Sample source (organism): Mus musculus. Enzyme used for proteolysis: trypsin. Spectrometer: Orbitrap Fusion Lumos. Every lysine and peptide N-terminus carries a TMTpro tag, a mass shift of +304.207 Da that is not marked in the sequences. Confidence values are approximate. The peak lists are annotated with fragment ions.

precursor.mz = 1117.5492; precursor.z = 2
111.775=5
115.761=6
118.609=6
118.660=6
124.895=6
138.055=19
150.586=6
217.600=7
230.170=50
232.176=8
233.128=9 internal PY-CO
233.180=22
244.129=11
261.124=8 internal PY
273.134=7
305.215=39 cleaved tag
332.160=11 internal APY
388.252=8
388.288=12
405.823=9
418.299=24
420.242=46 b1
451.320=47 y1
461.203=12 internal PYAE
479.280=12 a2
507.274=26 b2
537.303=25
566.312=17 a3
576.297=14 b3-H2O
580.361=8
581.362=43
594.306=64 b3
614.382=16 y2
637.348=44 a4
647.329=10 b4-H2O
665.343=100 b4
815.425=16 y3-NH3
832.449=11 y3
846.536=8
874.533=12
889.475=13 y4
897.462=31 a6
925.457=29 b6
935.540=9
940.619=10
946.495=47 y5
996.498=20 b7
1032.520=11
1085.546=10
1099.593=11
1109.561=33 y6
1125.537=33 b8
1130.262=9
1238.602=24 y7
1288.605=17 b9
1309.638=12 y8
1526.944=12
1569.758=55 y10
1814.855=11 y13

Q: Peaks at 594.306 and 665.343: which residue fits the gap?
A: They sit 71.037 apart, and that matches alanine (A) (residue mass 71.037).

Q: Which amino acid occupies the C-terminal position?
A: It is lysine (K).

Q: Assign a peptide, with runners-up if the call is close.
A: DSSAPYAEYGGW(diox)YK
Conf.: probable
Could also be: none close

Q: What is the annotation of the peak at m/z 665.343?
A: m/z 665.343, ion b4, the first 4 residues (DSSA), charge 1+.

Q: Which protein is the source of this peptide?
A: Kinesin light chain 4 (Klc4, Q9DBS5), residues 441 to 454.